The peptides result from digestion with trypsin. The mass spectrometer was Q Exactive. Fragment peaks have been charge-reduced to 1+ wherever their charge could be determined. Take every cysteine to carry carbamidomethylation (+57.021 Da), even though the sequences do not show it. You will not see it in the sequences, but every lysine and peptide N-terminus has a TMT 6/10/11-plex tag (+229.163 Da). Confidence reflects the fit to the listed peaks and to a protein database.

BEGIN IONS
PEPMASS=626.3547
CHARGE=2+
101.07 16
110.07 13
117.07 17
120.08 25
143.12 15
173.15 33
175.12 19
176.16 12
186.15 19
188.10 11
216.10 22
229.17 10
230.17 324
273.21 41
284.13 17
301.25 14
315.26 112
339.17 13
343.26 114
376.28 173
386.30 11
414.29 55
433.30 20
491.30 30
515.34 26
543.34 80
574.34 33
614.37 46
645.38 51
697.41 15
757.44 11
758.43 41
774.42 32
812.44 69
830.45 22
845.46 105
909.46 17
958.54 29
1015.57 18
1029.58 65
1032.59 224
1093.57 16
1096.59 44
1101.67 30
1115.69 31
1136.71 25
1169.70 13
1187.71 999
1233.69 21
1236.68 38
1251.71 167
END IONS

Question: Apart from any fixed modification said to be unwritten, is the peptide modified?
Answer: Yes, modified as follows: oxidation on M5.

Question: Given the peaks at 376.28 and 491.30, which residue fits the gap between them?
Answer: They sit 115.02 apart, and that matches aspartate (D) (residue mass 115.03).

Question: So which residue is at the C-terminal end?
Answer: K = lysine.

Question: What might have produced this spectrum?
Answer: IAEAM[+15.9949]DK [99%]

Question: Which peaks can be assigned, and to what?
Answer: [(230.17, "whole tag"), (376.28, "y1"), (1251.71, "parent"), (343.26, "b1"), (315.26, "a1"), (845.46, "y6-CH4SO"), (543.34, "b3"), (812.44, "b6-CH4SO"), (414.29, "b2"), (645.38, "y4-CH4SO"), (614.37, "b4"), (574.34, "y3-CH4SO"), (774.42, "y5-CH4SO"), (491.30, "y2"), (515.34, "a3"), (909.46, "y6"), (697.41, "b5-CH4SO"), (386.30, "a2")]

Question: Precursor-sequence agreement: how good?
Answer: Referenced to the computed m/z of 626.3546, the error is +0.2 ppm.

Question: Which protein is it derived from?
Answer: Chaperonin GroEL (groEL, Q0KDR7), residues 162 to 168.

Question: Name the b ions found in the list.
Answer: b1, b2, b3 and b4.

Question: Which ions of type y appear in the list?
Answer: y1, y2 and y6.